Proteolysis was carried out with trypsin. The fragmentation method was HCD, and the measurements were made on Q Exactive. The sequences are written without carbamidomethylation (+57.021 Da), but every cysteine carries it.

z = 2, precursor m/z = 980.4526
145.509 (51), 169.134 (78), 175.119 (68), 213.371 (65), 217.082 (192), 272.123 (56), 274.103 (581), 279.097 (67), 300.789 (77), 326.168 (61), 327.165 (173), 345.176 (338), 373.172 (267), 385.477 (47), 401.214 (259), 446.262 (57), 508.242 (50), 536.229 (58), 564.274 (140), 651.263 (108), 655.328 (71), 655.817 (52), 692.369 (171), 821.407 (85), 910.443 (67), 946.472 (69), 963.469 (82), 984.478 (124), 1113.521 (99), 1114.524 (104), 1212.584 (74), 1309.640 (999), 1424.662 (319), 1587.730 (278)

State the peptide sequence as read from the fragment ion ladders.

A neutral mass of 1958.891 Da follows from the precursor at m/z 980.4526 with charge 2+.

The y ladder begins at 19.018 (water plus a proton) and is read from the C-terminus:
y1 175.119: +156.101 = R
y3 401.214: +226.095 = a gap that could be E + P
y4 564.274: +163.060 = Y
y5 692.369: +128.095 = K
y6 821.407: +129.038 = E
y7 984.478: +163.071 = Y
y8 1113.521: +129.043 = E
y9 1212.584: +99.063 = V
y10 1309.640: +97.056 = P
y11 1424.662: +115.022 = D
y12 1587.730: +163.068 = Y
MH+ exceeds the last y ion by 372.17, corresponding to possibly W + W

b series read N-terminus first; origin at a proton (1.007):
b2 217.082: +216.075 = a gap that could be D + T, or E + S
b3 274.103: +57.021 = G
b4 373.172: +99.069 = V
b5 536.229: +163.057 = Y
b6 651.263: +115.034 = D

What the steps support is [216.075 Da]GVYDPVEYEKY[226.095 Da]R; they leave the rest open.

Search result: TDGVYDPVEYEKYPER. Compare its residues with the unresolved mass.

216.075: TD, 216.075 by calculation
226.095: PE, 226.095 by calculation
The whole peptide comes to 1958.890 Da, against 1958.891 measured.

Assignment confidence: very strong
What each peak is: y1 +R at 175.12; y3 +PE at 401.21; y4 +Y at 564.27; y5 +K at 692.37; y6 +E at 821.41; y7 +Y at 984.48; y8 +E at 1113.52; y9 +V at 1212.58; y10 +P at 1309.64; y10(2+) at 655.33; y11 +D at 1424.66; y12 +Y at 1587.73; b2 +TD at 217.08; b3 +G at 274.10; b4 +V at 373.17; b5 +Y at 536.23; b6 +D at 651.26; a4 at 345.18; a5 at 508.24; internal-DGV at 272.12; internal-YD at 279.10; y8 isotope at 1114.52